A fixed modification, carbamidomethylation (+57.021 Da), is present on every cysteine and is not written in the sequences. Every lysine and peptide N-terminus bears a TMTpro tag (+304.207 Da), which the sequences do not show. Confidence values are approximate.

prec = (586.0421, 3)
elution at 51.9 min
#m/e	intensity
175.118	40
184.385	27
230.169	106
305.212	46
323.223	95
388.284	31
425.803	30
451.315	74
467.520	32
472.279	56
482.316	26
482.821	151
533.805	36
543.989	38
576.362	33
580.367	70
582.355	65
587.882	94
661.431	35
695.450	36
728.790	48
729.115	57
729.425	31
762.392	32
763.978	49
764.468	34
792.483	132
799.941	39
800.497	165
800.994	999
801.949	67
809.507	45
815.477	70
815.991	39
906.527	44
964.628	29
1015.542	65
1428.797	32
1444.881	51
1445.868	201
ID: KINNLNK
Est. probability: 0.65
Other possibilities: KLNNLNK (0.10)
Observed mass: 1755.104 Da
Ion assignments (first sequence): [(305.212, "whole tag"), (425.803, "b2^2"), (451.315, "y1"), (482.821, "b3^2"), (580.367, "parent-NH3^3"), (792.483, "y4"), (906.527, "y5"), (964.628, "b3")]

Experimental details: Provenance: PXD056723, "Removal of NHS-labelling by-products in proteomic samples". The study's record names Homo sapiens and Bos taurus. Conditions of this sample: strain: Expi293; material: cell line tryptic peptides; treatment: Tris quench. Enzyme used for proteolysis: trypsin. Instrument: Orbitrap Ascend, HCD.